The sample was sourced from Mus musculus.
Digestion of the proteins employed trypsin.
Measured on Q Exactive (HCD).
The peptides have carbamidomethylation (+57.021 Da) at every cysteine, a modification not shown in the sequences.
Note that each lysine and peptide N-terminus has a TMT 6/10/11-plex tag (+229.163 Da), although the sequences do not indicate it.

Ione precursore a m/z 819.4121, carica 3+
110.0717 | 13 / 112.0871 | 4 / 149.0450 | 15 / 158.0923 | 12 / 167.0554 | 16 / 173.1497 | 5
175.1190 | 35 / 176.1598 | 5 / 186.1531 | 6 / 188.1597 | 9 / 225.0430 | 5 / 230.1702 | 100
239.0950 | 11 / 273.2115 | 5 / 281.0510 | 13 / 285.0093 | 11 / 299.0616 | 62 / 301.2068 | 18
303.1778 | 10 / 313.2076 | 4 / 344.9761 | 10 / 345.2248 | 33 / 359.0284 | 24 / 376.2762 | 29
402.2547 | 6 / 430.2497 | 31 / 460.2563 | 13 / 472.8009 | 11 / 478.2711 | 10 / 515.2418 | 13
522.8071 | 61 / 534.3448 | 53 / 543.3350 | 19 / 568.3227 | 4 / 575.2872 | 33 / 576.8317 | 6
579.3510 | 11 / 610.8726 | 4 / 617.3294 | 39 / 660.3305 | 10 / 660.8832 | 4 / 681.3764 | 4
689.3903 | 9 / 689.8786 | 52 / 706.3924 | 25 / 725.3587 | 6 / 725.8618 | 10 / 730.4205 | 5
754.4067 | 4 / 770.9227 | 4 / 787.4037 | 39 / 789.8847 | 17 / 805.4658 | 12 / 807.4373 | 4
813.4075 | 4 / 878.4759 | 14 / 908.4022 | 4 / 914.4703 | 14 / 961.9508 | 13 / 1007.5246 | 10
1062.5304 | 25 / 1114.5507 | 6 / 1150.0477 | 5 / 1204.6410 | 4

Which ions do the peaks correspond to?
y1: 376.2762
y3: 534.3448
y6: 807.4373
y7: 878.4759
y12²⁺: 725.3587
b1: 301.2068
b2: 430.2497
b3: 543.3350
b4: 706.3924
b5: 805.4658
b7: 1007.5246
b12²⁺: 789.8847
b16²⁺: 961.9508
a1: 273.2115
a2: 402.2547
parent-H2O³⁺: 813.4075
imm(R-NH3): 112.0871
intact tag: 230.1702
y12²⁺ M+1: 725.8618

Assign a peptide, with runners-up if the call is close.
AELYVSDREGNDATGDGTK
Assignment confidence: 99%
Alternative assignments: -

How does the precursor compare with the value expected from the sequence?
Theoretical m/z 819.4150; mass error -3.6 ppm.